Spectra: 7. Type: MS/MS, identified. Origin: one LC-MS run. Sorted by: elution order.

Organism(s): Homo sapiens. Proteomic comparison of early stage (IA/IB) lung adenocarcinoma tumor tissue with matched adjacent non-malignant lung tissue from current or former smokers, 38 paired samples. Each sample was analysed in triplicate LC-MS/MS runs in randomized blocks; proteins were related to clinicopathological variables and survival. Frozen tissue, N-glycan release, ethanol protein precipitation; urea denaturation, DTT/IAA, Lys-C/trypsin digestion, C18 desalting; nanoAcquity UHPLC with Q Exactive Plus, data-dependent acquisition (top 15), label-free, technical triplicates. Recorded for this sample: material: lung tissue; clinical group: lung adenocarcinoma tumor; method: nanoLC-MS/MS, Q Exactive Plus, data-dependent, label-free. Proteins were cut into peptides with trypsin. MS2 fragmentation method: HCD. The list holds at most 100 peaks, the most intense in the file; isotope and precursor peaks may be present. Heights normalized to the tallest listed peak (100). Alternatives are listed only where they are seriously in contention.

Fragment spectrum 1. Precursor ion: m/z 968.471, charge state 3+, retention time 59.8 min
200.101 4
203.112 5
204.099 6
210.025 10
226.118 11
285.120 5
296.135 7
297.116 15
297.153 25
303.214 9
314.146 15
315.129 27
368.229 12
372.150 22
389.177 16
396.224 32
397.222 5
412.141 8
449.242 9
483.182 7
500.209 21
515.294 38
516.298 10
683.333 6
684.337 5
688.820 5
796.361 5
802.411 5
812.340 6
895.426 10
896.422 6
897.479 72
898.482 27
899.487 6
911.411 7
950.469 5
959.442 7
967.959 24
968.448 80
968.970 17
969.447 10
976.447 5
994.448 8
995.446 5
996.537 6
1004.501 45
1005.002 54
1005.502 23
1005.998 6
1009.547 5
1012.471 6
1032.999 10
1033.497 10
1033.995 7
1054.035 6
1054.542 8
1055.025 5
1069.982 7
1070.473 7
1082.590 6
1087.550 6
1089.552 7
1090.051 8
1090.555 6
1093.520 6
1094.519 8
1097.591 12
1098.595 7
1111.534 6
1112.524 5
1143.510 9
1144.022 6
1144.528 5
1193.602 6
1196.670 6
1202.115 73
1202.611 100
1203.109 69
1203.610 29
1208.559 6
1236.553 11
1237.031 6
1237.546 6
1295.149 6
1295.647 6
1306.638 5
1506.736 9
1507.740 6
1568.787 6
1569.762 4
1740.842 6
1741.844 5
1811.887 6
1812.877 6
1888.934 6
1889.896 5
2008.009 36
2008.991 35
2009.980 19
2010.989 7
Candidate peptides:
#1 DAQGQPQAVPVAGDENEVTVPGLDPDRK with an M+1 precursor	0.90
Intensity explained: 64%
Backbone bonds with an ion: 15 of 27
Taxon: Homo sapiens
Residues whose order the peaks leave open: D1-Q3, P6-Q7, P10-V11, G13-D14, E15-E17, P21-D24, P25-D26, R27-K28
Assigned peaks:
| m/z | ion |
|---|---|
| 1202.611 | y23²⁺ isotope |
| 1202.115 | y23²⁺ |
| 897.479 | y8 |
| 1203.109 | y23²⁺ 2nd isotope |
| 1005.002 | y19²⁺ isotope |
| 1004.501 | y19²⁺ |
| 515.294 | y4 |
| 2008.009 | y19 |
| 396.224 | int PQAV |
| 1203.610 | y23²⁺ 3rd isotope |
| 898.482 | y8 isotope |
| 315.129 | b3 |
| 297.153 | int PQA |
| 1005.502 | y19²⁺ 2nd isotope |
| 372.150 | b4 |
| 500.209 | b5 |
| 297.116 | b3-H2O |
| 314.146 | int QGQ |
| 1097.591 | y10 |
| 226.118 | int QP |
| 516.298 | y4 isotope |
| 895.426 | b9 |
| 303.214 | y2 |
| 449.242 | y8²⁺ |
| 1090.051 | y21²⁺ isotope |
| 1054.542 | y20²⁺ isotope |
| 1098.595 | y10 isotope |
| 1089.552 | y21²⁺ |
| 483.182 | b5-NH3 |
| 1054.035 | y20²⁺ |
| 996.537 | y9 |
| 1193.602 | y23-NH3²⁺ |
| 1740.842 | y16 |
| 1005.998 | y19²⁺ 3rd isotope |
| 1811.887 | y17 |
| 1090.555 | y21²⁺ 2nd isotope |
| 1196.670 | y11 |
| 896.422 | b9 isotope |
| 899.487 | y8 2nd isotope |
| 1568.787 | y14 |
| 1812.877 | y17 isotope |
| 1741.844 | y16 isotope |
| 796.361 | b8 |
| 200.101 | int AQ |

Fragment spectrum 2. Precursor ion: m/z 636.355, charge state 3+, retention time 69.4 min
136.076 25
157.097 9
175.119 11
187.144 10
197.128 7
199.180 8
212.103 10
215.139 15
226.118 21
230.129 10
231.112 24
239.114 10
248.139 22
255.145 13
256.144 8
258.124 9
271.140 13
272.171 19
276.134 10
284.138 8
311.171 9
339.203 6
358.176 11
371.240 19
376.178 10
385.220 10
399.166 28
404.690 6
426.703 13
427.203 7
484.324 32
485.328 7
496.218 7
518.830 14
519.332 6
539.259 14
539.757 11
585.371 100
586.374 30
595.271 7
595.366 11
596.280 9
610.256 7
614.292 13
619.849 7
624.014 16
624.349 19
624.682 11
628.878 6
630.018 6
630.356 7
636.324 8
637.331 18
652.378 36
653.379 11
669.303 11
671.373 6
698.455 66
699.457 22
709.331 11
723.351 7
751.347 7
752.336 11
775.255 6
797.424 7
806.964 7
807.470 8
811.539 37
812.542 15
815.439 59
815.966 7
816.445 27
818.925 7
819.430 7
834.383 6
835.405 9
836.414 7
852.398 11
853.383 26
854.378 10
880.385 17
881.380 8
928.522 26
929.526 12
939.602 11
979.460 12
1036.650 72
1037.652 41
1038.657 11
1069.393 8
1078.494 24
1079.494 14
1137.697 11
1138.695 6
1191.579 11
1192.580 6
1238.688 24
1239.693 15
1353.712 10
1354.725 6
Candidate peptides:
#1 QFVEQHTPQLLTLVPR with an M+1 precursor	0.90
Intensity explained: 58%
Backbone bonds with an ion: 11 of 15
Taxon: Homo sapiens
Residues whose order the peaks leave open: Q1-F2, V3-H6
Assigned peaks:
| m/z | ion |
|---|---|
| 585.371 | y5 |
| 1036.650 | y9 |
| 698.455 | y6 |
| 1037.652 | y9 isotope |
| 811.539 | y7 |
| 484.324 | y4 |
| 586.374 | y5 isotope |
| 853.383 | b7-NH3 |
| 1078.494 | b9-NH3 |
| 699.457 | y6 isotope |
| 248.139 | a2 |
| 226.118 | int PQ |
| 371.240 | y3 |
| 272.171 | y2 |
| 812.542 | y7 isotope |
| 215.139 | int LT |
| 1079.494 | b9-NH3 isotope |
| 518.830 | y9²⁺ |
| 539.259 | b9-H2O²⁺ |
| 255.145 | y2-NH3 |
| 614.292 | b5-H2O |
| 426.703 | b7-H2O²⁺ |
| 1137.697 | y10 |
| 358.176 | b3-NH3 |
| 1038.657 | y9 2nd isotope |
| 752.336 | b6-NH3 |
| 1191.579 | b10-NH3 |
| 539.757 | b9-H2O²⁺ isotope |
| 852.398 | b7-H2O |
| 175.119 | y1 |
| 939.602 | y8 |
| 376.178 | b6-H2O²⁺ |
| 239.114 | int HT |
| 187.144 | int LT-CO |
| 276.134 | b2 |
| 258.124 | b2-H2O |
| 807.470 | y14-H2O²⁺ isotope |
| 485.328 | y4 isotope |
| 197.128 | int VP |
| 630.356 | precursor-H2O³⁺ isotope |
| 815.966 | y14²⁺ |
| 806.964 | y14-H2O²⁺ |
| 427.203 | b7-H2O²⁺ isotope |
| 751.347 | b6-H2O |
| 496.218 | int EQHT |
| 1192.580 | b10-NH3 isotope |
| 1138.695 | y10 isotope |
| 628.878 | y11-H2O²⁺ |
| 519.332 | y9²⁺ isotope |
| 339.203 | int PQL |
| 630.018 | precursor-H2O³⁺ |

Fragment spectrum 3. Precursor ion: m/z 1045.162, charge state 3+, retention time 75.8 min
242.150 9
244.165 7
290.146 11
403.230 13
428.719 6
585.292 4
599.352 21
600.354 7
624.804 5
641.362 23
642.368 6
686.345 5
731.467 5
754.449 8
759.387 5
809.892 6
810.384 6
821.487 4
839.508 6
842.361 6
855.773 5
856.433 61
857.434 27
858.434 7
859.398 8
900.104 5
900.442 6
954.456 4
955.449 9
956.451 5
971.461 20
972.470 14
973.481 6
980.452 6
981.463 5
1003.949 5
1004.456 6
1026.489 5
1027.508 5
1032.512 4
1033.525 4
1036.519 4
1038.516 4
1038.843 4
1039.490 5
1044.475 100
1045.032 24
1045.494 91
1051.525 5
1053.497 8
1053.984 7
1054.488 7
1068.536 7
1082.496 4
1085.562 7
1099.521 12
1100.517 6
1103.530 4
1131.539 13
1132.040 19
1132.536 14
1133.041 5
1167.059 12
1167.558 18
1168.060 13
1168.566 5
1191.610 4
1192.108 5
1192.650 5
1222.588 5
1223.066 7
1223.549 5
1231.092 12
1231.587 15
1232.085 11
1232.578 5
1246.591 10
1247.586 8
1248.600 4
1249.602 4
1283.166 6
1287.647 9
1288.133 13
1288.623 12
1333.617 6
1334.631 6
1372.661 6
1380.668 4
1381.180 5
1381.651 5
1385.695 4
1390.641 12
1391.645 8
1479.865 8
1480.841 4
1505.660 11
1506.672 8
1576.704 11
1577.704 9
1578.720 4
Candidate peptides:
#1 LQETSNWLLSQQQADGSFQDPC(cam)PVLDR with an M+1 precursor	0.90
Intensity explained: 37%
Backbone bonds with an ion: 16 of 26
Taxon: Homo sapiens
Residues whose order the peaks leave open: L1-Q2, T4-W7, S10-Q13, P23-V24, D26-R27
Assigned peaks:
| m/z | ion |
|---|---|
| 856.433 | y7 |
| 857.434 | y7 isotope |
| 599.352 | y5 |
| 971.461 | y8 |
| 972.470 | y8 isotope |
| 403.230 | y3 |
| 1099.521 | y9 |
| 1390.641 | y12 |
| 290.146 | y2 |
| 1505.660 | y13 |
| 1576.704 | y14 |
| 1246.591 | y10 |
| 1577.704 | y14 isotope |
| 955.449 | b8-NH3 |
| 242.150 | b2 |
| 859.398 | b7 |
| 1247.586 | y10 isotope |
| 1391.645 | y12 isotope |
| 1506.672 | y13 isotope |
| 858.434 | y7 2nd isotope |
| 1085.562 | b9 |
| 600.354 | y5 isotope |
| 1068.536 | b9-NH3 |
| 1100.517 | y9 isotope |
| 842.361 | b7-NH3 |
| 973.481 | y8 2nd isotope |
| 1334.631 | y11 isotope |
| 428.719 | y7²⁺ |
| 1333.617 | y11 |
| 759.387 | y6 |
| 1381.651 | y24²⁺ |
| 956.451 | b8-NH3 isotope |
| 1248.600 | y10 2nd isotope |
| 1249.602 | y10 3rd isotope |
| 1578.720 | y14 2nd isotope |
| 1082.496 | y9-NH3 |

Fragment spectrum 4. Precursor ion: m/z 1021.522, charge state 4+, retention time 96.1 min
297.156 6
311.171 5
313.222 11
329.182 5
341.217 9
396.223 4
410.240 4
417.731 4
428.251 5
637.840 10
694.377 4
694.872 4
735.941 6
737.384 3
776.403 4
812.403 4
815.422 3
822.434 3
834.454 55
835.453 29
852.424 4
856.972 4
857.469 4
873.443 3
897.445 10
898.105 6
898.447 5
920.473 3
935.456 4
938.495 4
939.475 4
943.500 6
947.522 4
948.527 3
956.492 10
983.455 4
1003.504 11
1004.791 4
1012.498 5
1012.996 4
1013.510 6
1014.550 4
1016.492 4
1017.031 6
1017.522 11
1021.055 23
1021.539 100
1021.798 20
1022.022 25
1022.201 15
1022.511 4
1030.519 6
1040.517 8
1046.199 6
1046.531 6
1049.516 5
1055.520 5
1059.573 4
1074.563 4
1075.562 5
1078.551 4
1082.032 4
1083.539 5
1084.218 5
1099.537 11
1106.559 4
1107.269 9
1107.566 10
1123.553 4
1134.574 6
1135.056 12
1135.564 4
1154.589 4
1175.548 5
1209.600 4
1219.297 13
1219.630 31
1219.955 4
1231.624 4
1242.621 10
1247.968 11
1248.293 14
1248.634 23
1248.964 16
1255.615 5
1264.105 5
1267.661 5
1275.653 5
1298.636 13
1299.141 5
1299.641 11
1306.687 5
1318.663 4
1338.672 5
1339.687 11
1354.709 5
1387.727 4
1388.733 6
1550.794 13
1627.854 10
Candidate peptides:
#1 AGLVSPELHEQLLVAEQAVTGHHDPFSGSQIPLFQAMK with an M+1 precursor	0.90
Intensity explained: 35%
Backbone bonds with an ion: 13 of 37
Taxon: Homo sapiens
Residues whose order the peaks leave open: A1-G2, L3-V4, P6-L12, A15-Q17, T20-D24, P25-F26, S27-Q30, P32-K38
Assigned peaks:
| m/z | ion |
|---|---|
| 834.454 | y7 |
| 835.453 | y7 isotope |
| 1248.634 | y34³⁺ 2nd isotope |
| 1248.964 | y34³⁺ 3rd isotope |
| 1248.293 | y34³⁺ isotope |
| 1550.794 | y14 |
| 1298.636 | y24²⁺ |
| 1247.968 | y34³⁺ |
| 1299.641 | y24²⁺ 2nd isotope |
| 313.222 | a4 |
| 637.840 | b12²⁺ |
| 341.217 | b4 |
| 1040.517 | y19-H2O²⁺ |
| 1017.031 | precursor-NH3⁴⁺ |
| 943.500 | b18²⁺ |
| 1134.574 | y21²⁺ |
| 1388.733 | b26²⁺ |
| 329.182 | int SQI |
| 1306.687 | y12 |
| 428.251 | b5 |
| 1083.539 | b31³⁺ |
| 311.171 | int SQI-H2O |
| 1299.141 | y24²⁺ isotope |
| 1049.516 | y19²⁺ |
| 417.731 | y7²⁺ |
| 1318.663 | y36³⁺ |
| 947.522 | y8 |
| 694.377 | b13²⁺ |
| 694.872 | b13²⁺ isotope |
| 410.240 | b5-H2O |
| 948.527 | y8 isotope |

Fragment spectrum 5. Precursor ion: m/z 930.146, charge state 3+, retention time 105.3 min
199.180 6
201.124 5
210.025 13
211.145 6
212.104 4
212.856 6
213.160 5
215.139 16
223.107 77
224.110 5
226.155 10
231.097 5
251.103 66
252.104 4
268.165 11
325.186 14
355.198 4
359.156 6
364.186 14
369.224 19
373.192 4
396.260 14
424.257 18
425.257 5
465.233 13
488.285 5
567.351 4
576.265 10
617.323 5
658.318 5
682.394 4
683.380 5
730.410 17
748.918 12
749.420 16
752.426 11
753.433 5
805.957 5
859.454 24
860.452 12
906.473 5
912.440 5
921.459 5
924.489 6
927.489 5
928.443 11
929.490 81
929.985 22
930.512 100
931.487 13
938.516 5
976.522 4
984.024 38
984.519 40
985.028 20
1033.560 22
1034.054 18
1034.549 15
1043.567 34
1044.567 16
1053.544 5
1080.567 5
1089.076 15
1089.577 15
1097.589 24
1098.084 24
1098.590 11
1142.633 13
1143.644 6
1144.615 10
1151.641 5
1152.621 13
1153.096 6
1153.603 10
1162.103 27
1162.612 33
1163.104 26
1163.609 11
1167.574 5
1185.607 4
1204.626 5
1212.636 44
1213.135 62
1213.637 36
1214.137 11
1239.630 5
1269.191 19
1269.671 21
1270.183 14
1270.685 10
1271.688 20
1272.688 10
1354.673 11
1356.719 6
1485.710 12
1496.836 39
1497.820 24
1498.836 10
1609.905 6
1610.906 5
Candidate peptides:
#1 SYLTEQVNQDLPKEVLAELEALER with an M+1 precursor	0.90
Intensity explained: 63%
Backbone bonds with an ion: 15 of 23
Taxon: Homo sapiens
Residues whose order the peaks leave open: S1-Y2, N8-D10, P12-K13, L16-A17, A21-R24
Assigned peaks:
| m/z | ion |
|---|---|
| 223.107 | a2 |
| 251.103 | b2 |
| 1213.135 | y21²⁺ isotope |
| 1212.636 | y21²⁺ |
| 984.519 | y17²⁺ isotope |
| 1496.836 | y13 |
| 984.024 | y17²⁺ |
| 1213.637 | y21²⁺ 2nd isotope |
| 1043.567 | y9 |
| 1162.612 | y20²⁺ isotope |
| 1162.103 | y20²⁺ |
| 1163.104 | y20²⁺ 2nd isotope |
| 859.454 | y7 |
| 1097.589 | y19²⁺ |
| 1098.084 | y19²⁺ isotope |
| 1033.560 | y18²⁺ |
| 985.028 | y17²⁺ 2nd isotope |
| 1271.688 | y11 |
| 1269.191 | y22²⁺ |
| 1034.054 | y18²⁺ isotope |
| 730.410 | y6 |
| 1044.567 | y9 isotope |
| 215.139 | int LT |
| 749.420 | y13²⁺ isotope |
| 1089.076 | y19-NH3²⁺ |
| 1089.577 | y19-NH3²⁺ isotope |
| 1034.549 | y18²⁺ 2nd isotope |
| 364.186 | b3 |
| 1142.633 | y10 |
| 465.233 | b4 |
| 860.452 | y7 isotope |
| 748.918 | y13²⁺ |
| 1214.137 | y21²⁺ 3rd isotope |
| 1163.609 | y20²⁺ 3rd isotope |
| 1098.590 | y19²⁺ 2nd isotope |
| 576.265 | b5-H2O |
| 226.155 | int PK |
| 1153.603 | y20-NH3²⁺ |
| 1272.688 | y11 isotope |
| 1143.644 | y10 isotope |
| 359.156 | int TEQ |
| 211.145 | int LP |
| 1609.905 | y14 |
| 1153.096 | y20-H2O²⁺ |
| 1610.906 | y14 isotope |
| 224.110 | a2 isotope |
| 617.323 | y5 |
| 213.160 | int VL |
| 231.097 | int TE |
| 488.285 | y4 |
| 252.104 | b2 isotope |
| 355.198 | int PKE |
| 567.351 | int PKEVL |

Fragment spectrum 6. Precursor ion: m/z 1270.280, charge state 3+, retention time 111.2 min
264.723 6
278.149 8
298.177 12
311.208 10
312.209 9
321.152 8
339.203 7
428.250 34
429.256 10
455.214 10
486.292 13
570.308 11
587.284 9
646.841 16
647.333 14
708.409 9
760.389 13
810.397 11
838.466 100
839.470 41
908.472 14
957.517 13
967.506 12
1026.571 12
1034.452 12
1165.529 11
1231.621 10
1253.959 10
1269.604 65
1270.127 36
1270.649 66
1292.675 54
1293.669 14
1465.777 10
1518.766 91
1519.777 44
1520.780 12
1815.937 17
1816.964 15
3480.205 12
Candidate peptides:
#1 DFQTLENWMLQTLNEEPVTPEPEVEPPSAPELK with an M+1 precursor	0.85
#2 another sequence or form	0.15
Intensity explained: 53%
Backbone bonds with an ion: 7 of 32
Taxon: Homo sapiens
Residues whose order the peaks leave open: D1-W8, M9-E16, P17-T19, P20-E21, P22-V24, P26-A29, P30-K33
Assigned peaks:
| m/z | ion |
|---|---|
| 838.466 | y8 |
| 1518.766 | y14 |
| 1292.675 | y12 |
| 1519.777 | y14 isotope |
| 839.470 | y8 isotope |
| 1815.937 | y17 |
| 646.841 | y12²⁺ |
| 908.472 | y17²⁺ |
| 1293.669 | y12 isotope |
| 486.292 | y4 |
| 298.177 | int PVT |
| 1034.452 | b8 |
| 967.506 | y9 |
| 1520.780 | y14 2nd isotope |
| 455.214 | int EEPV |
| 587.284 | b5-H2O |

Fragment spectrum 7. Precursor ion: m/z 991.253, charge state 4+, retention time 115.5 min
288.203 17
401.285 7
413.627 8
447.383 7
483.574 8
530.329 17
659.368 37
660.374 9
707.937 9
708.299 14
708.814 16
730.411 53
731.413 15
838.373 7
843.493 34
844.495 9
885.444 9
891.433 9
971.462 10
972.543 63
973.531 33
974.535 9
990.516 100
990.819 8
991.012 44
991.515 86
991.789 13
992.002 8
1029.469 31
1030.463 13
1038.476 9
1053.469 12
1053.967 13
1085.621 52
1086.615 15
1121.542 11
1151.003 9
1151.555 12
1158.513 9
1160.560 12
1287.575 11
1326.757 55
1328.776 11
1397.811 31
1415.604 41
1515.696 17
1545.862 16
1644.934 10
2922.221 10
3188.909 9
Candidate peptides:
#1 MIVMASHMQEQEVGDGTNFVLVFAGALLELAEELLR with an M+1 precursor	0.90
Intensity explained: 51%
Backbone bonds with an ion: 14 of 35
Taxon: Homo sapiens
Residues whose order the peaks leave open: M1-Q9, Q11-E12, V13-F19, V20-F23, G25-L27, L35-R36
Assigned peaks:
| m/z | ion |
|---|---|
| 972.543 | y8 |
| 1326.757 | y12 |
| 730.411 | y6 |
| 1085.621 | y9 |
| 1415.604 | b12 |
| 659.368 | y5 |
| 843.493 | y7 |
| 1397.811 | y13 |
| 1029.469 | b9 |
| 530.329 | y4 |
| 288.203 | y2 |
| 731.413 | y6 isotope |
| 1086.615 | y9 isotope |
| 708.299 | b12²⁺ |
| 1053.967 | b19²⁺ isotope |
| 1053.469 | b19²⁺ |
| 844.495 | y7 isotope |
| 660.374 | y5 isotope |
| 1151.003 | b21-NH3²⁺ |
| 1158.513 | b10 |
| 401.285 | y3 |